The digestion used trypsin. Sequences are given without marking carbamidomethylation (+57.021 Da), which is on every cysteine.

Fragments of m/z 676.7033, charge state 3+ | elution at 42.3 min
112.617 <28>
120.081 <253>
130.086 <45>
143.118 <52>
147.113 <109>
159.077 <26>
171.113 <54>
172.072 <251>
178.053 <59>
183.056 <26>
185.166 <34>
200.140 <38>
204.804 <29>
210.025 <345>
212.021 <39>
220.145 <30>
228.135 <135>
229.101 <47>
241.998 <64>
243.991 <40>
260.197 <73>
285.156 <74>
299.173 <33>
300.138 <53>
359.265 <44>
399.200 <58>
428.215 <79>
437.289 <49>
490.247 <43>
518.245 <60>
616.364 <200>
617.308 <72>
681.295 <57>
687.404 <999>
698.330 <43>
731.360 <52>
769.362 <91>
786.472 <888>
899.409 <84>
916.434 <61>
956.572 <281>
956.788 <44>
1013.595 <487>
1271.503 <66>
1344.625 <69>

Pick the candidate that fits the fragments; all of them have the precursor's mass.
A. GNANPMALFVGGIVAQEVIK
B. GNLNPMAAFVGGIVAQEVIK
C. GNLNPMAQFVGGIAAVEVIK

Choice B (GNLNPMAAFVGGIVAQEVIK). Matched b and y ion counts: 11 for A, 14 for B and 8 for C.

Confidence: 0.99
Fragment assignments: 120.081 [immonium F], 130.086 [y1-NH3], 143.118 [int(GI-CO)], 147.113 [y1], 171.113 [int(GI)], 172.072 [b2], 200.140 [int(NL-CO)], 228.135 [int(NL)], 229.101 [int(PM)], 260.197 [y2], 285.156 [b3], 299.173 [int(VAQ)], 300.138 [int(PMA)], 359.265 [y3], 399.200 [b4], 428.215 [int(VAQE)], 518.245 [int(PMAAF)], 616.364 [y5], 617.308 [int(PMAAFV)], 687.404 [y6], 698.330 [b7], 769.362 [b8], 786.472 [y7], 899.409 [b9-NH3], 916.434 [b9], 956.572 [y9], 1013.595 [y10]